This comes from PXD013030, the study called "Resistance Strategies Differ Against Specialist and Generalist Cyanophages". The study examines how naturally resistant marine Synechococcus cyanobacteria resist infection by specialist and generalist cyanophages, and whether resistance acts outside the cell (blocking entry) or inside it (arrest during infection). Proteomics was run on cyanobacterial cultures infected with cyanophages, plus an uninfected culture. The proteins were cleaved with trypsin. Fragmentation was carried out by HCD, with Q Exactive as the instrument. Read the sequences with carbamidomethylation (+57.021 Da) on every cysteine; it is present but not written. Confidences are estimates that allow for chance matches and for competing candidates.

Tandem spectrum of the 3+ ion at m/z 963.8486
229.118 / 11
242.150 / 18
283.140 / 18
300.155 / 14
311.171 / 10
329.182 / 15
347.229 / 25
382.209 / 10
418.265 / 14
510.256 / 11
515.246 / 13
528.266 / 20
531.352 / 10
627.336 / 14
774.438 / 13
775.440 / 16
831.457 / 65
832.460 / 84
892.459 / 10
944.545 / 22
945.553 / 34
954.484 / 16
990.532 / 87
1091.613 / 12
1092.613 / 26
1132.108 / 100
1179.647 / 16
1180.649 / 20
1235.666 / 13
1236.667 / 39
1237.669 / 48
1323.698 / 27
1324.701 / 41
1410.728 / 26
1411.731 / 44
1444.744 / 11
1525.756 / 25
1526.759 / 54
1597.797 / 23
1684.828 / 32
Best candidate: EVLADVPSVPPADQDVIRPLSNPLYGK
Posterior probability: 60%
Next best: none close
Measured neutral mass: 2888.524 Da
Fragment assignments:
b2 229.118
int(LAD) 300.155
b5-H2O 510.256
b5 528.266
b6 627.336
y18++ 990.532
y21++ 1132.108
Likely also present: AAVSADSSGSFIGGGELASLK (2+, m/z 962.49): b3 242.150, b4 329.182, y3 347.229, y4 418.265, b6 515.246, y5 531.352, y8 774.438, y9 831.457, y10 944.545, y11 1091.613, y13 1235.666